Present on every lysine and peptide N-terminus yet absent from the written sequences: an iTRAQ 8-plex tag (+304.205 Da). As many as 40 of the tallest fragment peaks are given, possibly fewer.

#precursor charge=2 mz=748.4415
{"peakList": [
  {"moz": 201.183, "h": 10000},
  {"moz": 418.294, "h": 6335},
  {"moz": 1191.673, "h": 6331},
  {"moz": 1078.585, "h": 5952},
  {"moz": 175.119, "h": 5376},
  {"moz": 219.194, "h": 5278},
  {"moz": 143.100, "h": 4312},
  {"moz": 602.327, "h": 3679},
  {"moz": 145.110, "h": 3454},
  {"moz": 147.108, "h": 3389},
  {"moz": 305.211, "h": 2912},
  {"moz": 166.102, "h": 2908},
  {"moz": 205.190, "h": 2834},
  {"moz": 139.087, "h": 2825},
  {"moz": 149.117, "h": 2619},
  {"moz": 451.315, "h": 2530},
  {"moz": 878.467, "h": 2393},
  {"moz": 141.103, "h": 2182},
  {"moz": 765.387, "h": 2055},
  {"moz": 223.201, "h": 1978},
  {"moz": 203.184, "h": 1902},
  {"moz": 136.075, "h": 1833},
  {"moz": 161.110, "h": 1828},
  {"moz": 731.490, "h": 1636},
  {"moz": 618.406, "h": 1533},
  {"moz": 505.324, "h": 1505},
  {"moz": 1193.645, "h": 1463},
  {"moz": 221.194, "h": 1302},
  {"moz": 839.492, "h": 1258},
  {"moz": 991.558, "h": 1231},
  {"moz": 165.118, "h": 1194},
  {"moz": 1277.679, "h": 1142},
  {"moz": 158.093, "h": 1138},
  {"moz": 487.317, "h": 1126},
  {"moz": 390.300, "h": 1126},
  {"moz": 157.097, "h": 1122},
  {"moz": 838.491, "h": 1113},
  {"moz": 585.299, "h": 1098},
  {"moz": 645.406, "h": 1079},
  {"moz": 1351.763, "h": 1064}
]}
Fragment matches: y1 (175.119), y6 (602.327), y7 (765.387), y8 (878.467), y9 (991.558), y10 (1078.585), b1 (418.294), b2 (505.324), b3 (618.406), b4 (731.490), y1-NH3 (158.093), y6-NH3 (585.299), b2-H2O (487.317), a1 (390.300), Imm-Y (136.075), intact tag (305.211)
Plausible peptides:
  LSILYPATTGR - 0.75
  LSLLYPATTGR - 0.25
Neutral mass: 1494.868 Da

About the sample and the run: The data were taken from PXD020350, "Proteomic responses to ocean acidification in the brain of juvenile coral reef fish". The biological source of the sample is Acanthochromis polyacanthus. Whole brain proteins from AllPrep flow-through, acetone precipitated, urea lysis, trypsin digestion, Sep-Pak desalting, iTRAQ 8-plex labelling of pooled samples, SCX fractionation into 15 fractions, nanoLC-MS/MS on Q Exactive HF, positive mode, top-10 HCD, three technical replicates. Experimental condition: material: whole brain; time: juvenile, 5 weeks old; extract: protein, tryptic peptides, SCX fractionated; mixed channels: control and elevated CO2 (short-term, long-term, inter-generational) for sensitive and tolerant parental phenotypes. Proteins were proteolysed with trypsin. MS/MS acquired on Q Exactive HF.